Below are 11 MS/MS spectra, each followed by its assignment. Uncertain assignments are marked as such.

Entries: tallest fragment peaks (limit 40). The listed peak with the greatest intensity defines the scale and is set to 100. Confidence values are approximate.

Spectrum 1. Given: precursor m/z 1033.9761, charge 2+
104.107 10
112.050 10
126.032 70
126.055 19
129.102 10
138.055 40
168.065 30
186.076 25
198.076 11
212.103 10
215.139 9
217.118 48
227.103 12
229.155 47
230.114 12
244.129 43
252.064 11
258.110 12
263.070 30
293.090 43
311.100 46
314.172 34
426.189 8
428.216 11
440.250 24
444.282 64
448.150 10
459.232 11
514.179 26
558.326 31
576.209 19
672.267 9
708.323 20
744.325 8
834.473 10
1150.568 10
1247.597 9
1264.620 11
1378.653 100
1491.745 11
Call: DM[Oxidation]ANQINNDGGSLYNPLSK, probability 99%
Matched peaks: 444.282 = y4; 558.326 = y5; 834.473 = y7; 1150.568 = y11; 1264.620 = y12; 1378.653 = y13; 1491.745 = y14; 263.070 = b2; 448.150 = b4; 576.209 = b5; 129.102 = y1-H2O; 217.118 = y2-NH3; 1247.597 = y12-NH3; 672.267 = b6-NH3

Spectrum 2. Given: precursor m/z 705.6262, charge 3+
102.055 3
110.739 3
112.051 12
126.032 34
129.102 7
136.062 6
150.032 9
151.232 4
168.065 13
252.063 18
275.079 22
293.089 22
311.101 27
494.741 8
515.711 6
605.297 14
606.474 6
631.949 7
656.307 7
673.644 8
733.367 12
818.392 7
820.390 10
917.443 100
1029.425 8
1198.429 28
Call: RS[Phospho]LDSDEEDAPSQSQSQR, probability 45%; else RSLDS[Phospho]DEEDAPSQSQSQR, probability 45%
Matched peaks, assuming the first: 605.297 = y5; 733.367 = y6; 820.390 = y7; 917.443 = y8; 494.741 = y9++; 1198.429 = b10; 656.307 = b6-H3PO4; 1029.425 = b9-H3PO4; 102.055 = E immonium

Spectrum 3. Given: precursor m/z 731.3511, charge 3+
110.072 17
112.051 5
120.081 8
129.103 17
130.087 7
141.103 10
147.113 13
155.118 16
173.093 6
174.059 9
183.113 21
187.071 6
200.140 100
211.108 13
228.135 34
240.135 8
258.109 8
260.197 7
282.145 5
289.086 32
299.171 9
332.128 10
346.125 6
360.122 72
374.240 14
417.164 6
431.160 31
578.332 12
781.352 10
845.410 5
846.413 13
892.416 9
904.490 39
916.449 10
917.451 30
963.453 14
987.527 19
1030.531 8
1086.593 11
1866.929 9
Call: NLATEDVQHVT[Phospho]PTQGFNIK, probability 99%
Matched peaks: 147.113 = y1; 260.197 = y2; 374.240 = y3; 578.332 = y5; 904.490 = y8; 228.135 = b2; 299.171 = b3; 129.103 = y1-H2O; 130.087 = y1-NH3; 987.527 = y9-H3PO4; 1086.593 = y10-H3PO4; 1866.929 = y17-H3PO4; 211.108 = b2-NH3; 282.145 = b3-NH3; 200.140 = a2; 173.093 = internal AT; 346.125 = internal TED; 417.164 = internal ATED; 110.072 = H immonium; 120.081 = F immonium

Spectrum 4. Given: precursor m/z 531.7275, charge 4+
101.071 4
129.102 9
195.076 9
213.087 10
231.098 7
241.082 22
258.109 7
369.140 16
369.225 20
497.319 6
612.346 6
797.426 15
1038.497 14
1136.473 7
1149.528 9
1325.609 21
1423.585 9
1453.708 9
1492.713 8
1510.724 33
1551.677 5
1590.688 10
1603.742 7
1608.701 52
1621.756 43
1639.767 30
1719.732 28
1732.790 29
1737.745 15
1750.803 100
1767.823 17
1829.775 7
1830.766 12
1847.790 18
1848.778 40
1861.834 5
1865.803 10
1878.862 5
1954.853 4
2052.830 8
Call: EEQEGKGTES[Phospho]GDNADKPPR, probability 95%
Matched peaks: 369.225 = y3; 497.319 = y4; 612.346 = y5; 797.426 = y7; 1136.473 = y10; 1423.585 = y13; 1551.677 = y14; 1608.701 = y15; 1737.745 = y16; 1865.803 = y17; 1038.497 = y10-H3PO4; 1325.609 = y13-H3PO4; 1453.708 = y14-H3PO4; 1510.724 = y15-H3PO4; 1590.688 = y15-H2O; 1639.767 = y16-H3PO4; 1719.732 = y16-H2O; 1767.823 = y17-H3PO4; 1847.790 = y17-H2O; 1848.778 = y17-NH3; 241.082 = b2-H2O; 369.140 = b3-H2O; 231.098 = a2; 258.109 = internal EQ; 101.071 = Q immonium

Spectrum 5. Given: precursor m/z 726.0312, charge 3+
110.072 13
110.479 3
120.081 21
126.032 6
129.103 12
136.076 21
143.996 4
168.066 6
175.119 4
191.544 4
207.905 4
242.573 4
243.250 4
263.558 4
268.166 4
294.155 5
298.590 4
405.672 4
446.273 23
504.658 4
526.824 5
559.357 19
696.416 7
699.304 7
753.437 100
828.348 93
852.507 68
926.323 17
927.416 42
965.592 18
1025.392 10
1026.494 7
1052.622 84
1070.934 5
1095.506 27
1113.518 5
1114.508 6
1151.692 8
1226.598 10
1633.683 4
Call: S[Phospho]RDEATGEVVSLVGHLGTIR, probability 70%; else SRDEAT[Phospho]GEVVSLVGHLGTIR, probability 30%
Matched peaks, assuming the first: 175.119 = y1; 446.273 = y4; 559.357 = y5; 696.416 = y6; 753.437 = y7; 852.507 = y8; 965.592 = y9; 1052.622 = y10; 1151.692 = y11; 926.323 = b8; 1025.392 = b9; 699.304 = b7-H3PO4; 828.348 = b8-H3PO4; 927.416 = b9-H3PO4; 1026.494 = b10-H3PO4; 1113.518 = b11-H3PO4; 1226.598 = b12-H3PO4; 294.155 = internal VGH; 110.072 = H immonium

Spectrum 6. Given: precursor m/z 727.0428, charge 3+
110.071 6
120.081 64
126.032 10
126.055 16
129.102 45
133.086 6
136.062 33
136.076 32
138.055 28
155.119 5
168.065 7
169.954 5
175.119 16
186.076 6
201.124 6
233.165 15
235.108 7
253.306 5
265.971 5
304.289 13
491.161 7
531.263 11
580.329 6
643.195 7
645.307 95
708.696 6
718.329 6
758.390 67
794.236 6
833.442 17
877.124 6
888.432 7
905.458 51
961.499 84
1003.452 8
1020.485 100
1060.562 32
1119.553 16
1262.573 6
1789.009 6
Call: KPYLTTEQVVDFINNNQR, probability 99%
Matched peaks: 175.119 = y1; 531.263 = y4; 645.307 = y5; 758.390 = y6; 905.458 = y7; 1020.485 = y8; 1119.553 = y9; 833.442 = b7; 961.499 = b8; 1060.562 = b9; 888.432 = y7-NH3; 1003.452 = y8-NH3; 120.081 = F immonium; 136.076 = Y immonium

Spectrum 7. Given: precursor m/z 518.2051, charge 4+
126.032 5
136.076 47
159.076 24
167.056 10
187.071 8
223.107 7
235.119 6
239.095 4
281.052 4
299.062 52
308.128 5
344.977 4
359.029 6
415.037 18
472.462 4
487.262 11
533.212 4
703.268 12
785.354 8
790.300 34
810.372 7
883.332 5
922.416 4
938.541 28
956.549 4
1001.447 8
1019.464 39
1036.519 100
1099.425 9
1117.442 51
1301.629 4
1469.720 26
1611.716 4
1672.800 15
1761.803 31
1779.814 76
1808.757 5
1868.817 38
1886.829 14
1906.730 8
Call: YSTGHEYDPHNDS[Phospho]PTNR, probability 90%
Matched peaks: 487.262 = y4; 883.332 = y7; 1117.442 = y9; 1906.730 = y16; 785.354 = y7-H3PO4; 922.416 = y8-H3PO4; 1019.464 = y9-H3PO4; 1099.425 = y9-H2O; 1808.757 = y16-H3PO4; 223.107 = a2; 136.076 = Y immonium

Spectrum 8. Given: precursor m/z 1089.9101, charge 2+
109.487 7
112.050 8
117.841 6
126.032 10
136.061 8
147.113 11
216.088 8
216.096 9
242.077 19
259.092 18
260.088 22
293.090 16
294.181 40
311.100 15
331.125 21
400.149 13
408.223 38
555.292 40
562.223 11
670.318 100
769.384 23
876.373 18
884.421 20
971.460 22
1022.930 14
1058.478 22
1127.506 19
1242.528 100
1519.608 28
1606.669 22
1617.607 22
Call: DSGASGSGGYDS[Phospho]SSDVDFNFK, probability 95%
Matched peaks: 147.113 = y1; 294.181 = y2; 408.223 = y3; 555.292 = y4; 670.318 = y5; 769.384 = y6; 884.421 = y7; 1058.478 = y9; 1617.607 = y14; 260.088 = b3; 331.125 = b4; 1127.506 = y10-H3PO4; 1242.528 = y11-H3PO4; 1606.669 = y15-H3PO4; 242.077 = b3-H2O; 400.149 = b5-H2O; 216.096 = internal SGA

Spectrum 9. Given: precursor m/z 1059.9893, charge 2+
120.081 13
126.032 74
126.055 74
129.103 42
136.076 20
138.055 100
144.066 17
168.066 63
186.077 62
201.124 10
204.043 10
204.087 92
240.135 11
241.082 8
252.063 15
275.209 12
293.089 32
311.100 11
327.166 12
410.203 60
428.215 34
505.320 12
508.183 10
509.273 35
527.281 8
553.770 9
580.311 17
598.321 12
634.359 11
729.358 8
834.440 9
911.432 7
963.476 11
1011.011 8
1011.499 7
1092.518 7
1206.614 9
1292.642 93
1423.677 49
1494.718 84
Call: S[Phospho]VTGTVAMSLEEEAEMVKK, probability 95%
Matched peaks: 275.209 = y2; 505.320 = y4; 634.359 = y5; 834.440 = y7; 963.476 = y8; 1092.518 = y9; 1292.642 = y11; 1423.677 = y12; 1494.718 = y13; 129.103 = y1-H2O; 327.166 = b4-H3PO4; 428.215 = b5-H3PO4; 508.183 = b5-H2O; 527.281 = b6-H3PO4; 598.321 = b7-H3PO4; 729.358 = b8-H3PO4; 1011.011 = p-H3PO4++

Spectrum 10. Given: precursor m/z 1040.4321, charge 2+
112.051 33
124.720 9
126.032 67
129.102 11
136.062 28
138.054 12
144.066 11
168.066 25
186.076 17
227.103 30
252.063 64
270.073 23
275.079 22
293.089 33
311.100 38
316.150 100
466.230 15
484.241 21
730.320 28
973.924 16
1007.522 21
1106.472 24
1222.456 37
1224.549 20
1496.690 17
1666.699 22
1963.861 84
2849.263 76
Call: SGPLEMDKPPGDGNTTS[Phospho]PEA, probability 85%
Matched peaks: 316.150 = y3; 1222.456 = y12; 484.241 = b5; 730.320 = b7; 1224.549 = b12; 1496.690 = b15; 466.230 = b5-H2O

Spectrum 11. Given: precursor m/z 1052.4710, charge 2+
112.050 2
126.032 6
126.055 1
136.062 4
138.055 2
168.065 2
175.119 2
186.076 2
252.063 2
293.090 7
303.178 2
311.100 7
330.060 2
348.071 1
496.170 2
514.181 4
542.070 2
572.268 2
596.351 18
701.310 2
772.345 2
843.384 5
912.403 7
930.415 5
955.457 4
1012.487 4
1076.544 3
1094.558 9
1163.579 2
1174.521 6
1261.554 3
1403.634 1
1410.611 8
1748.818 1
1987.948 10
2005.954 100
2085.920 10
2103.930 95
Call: KEGEGAEAASPGEQS[Phospho]PPVQR, probability 90%
Matched peaks: 175.119 = y1; 303.178 = y2; 596.351 = y5; 1174.521 = y10; 1261.554 = y11; 1403.634 = y13; 572.268 = b6; 701.310 = b7; 772.345 = b8; 843.384 = b9; 930.415 = b10; 1076.544 = y10-H3PO4; 1163.579 = y11-H3PO4; 1748.818 = y18-H3PO4; 912.403 = b10-H2O; 1410.611 = b15-H3PO4; 2103.930 = p

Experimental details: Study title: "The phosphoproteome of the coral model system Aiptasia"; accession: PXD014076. Source organism: Exaiptasia diaphana. The proteins had been digested by trypsin. Peaks come from MaxQuant's processed lists, in which most multiply charged fragments are given as 1+.